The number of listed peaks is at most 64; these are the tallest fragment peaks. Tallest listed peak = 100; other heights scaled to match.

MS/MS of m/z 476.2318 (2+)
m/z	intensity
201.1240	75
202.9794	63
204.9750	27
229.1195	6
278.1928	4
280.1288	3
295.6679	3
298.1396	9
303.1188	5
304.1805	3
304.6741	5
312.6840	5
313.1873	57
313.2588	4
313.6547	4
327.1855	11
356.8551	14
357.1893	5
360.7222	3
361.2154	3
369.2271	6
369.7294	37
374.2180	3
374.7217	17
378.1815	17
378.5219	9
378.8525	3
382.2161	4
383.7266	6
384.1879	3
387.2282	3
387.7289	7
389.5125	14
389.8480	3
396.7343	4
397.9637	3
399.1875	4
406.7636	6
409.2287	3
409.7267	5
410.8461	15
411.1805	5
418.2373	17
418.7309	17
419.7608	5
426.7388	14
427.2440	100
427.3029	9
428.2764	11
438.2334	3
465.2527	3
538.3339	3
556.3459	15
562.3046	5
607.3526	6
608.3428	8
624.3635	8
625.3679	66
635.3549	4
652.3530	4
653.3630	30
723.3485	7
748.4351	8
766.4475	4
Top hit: DIS[Phospho]ENK[Label:2H(4)]R[Label:13C(6)]
Assignment confidence: 50%
Close rivals: DLS[Phospho]ENK[Label:2H(4)]R[Label:13C(6)], 50%
The I/L forms fit the peaks equally well.
Neutral mass: 950.449 Da
Annotation, assuming the first: 427.2440 [precursor-H3PO4^2+]; 201.1240 [a2]; 625.3679 [y5-H3PO4]; 313.1873 [y5-H3PO4^2+]; 369.7294 [y6-H3PO4^2+]; 556.3459 [y4]; 427.3029 [y3]; 298.1396 [b3-H3PO4]; 723.3485 [y5]; 229.1195 [b2]; 313.2588 [y2]; 538.3339 [y4-H2O]

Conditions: Sampled organism(s): Homo sapiens. Sample conditions: strain: Jurkat (CD22BBz CAR clone) co-incubated with NALM6; material: cells; time: 15 min co-incubation; extract: phosphopeptides (TiO2 and Fe-NTA enrichment); fraction: high pH fraction 11. The protein sample was treated with trypsin for digestion. These are HCD spectra acquired on Q Exactive HF-X.